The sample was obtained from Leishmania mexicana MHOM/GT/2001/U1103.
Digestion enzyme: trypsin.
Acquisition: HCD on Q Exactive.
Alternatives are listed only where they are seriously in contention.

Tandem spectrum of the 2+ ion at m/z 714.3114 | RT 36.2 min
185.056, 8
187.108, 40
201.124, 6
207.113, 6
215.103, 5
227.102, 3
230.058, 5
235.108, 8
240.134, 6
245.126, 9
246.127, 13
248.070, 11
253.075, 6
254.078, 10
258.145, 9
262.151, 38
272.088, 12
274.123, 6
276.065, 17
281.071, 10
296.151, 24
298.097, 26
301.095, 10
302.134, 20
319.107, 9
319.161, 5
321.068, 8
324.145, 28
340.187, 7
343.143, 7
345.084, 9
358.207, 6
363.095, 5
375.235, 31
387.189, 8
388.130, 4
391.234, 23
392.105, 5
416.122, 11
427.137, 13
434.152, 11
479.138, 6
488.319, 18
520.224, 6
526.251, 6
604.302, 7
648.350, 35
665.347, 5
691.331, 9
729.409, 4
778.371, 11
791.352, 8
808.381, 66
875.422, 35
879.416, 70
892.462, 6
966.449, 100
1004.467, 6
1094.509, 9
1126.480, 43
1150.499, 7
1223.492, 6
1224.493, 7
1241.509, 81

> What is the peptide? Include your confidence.
SVDC[Carbamidomethyl]SAC[Carbamidomethyl]C[Carbamidomethyl]ILSR
Certainty: 0.99
Runners-up: nothing close

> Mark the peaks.
187.11 -> b2, 201.12 -> internal LS, 215.10 -> internal VD, 230.06 -> internal C[Carbamidomethyl]S-H2O, 245.13 -> y2-NH3, 246.13 -> internal C[Carbamidomethyl]I-CO, 248.07 -> internal C[Carbamidomethyl]S, 262.15 -> y2, 274.12 -> internal C[Carbamidomethyl]I, 276.07 -> internal DC[Carbamidomethyl], 301.10 -> internal C[Carbamidomethyl]SA-H2O, 302.13 -> b3, 319.11 -> internal C[Carbamidomethyl]SA, 321.07 -> internal C[Carbamidomethyl]C[Carbamidomethyl], 345.08 -> internal DC[Carbamidomethyl]S-H2O, 358.21 -> y3-NH3, 363.10 -> internal DC[Carbamidomethyl]S, 375.24 -> y3, 392.11 -> internal AC[Carbamidomethyl]C[Carbamidomethyl], 434.15 -> internal C[Carbamidomethyl]C[Carbamidomethyl]I, 479.14 -> internal C[Carbamidomethyl]SAC[Carbamidomethyl], 488.32 -> y4, 648.35 -> y5, 791.35 -> y6-NH3, 808.38 -> y6, 879.42 -> y7, 966.45 -> y8, 1126.48 -> y9, 1223.49 -> y10-H2O, 1224.49 -> y10-H2O 13C, 1241.51 -> y10

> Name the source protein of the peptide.
Leucine-rich repeat protein (LMXM_10_0180, E9AN24), residues 180 to 191.

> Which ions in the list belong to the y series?
y2, y3, y4, y5, y6, y7, y8, y9 and y10.

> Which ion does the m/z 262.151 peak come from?
m/z 262.151 is due to y2, that is, the last 2 residues (SR), charge 1+.